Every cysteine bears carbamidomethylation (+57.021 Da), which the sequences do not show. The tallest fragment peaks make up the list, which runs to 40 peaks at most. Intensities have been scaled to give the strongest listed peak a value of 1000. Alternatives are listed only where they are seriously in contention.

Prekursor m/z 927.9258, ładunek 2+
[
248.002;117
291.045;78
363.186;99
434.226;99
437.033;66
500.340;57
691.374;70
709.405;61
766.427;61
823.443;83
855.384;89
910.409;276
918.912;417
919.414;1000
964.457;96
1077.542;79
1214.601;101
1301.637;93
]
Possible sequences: unassigned

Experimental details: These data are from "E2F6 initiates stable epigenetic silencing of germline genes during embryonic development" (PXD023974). The sample comes from Mus musculus. Instrument | Q Exactive Plus.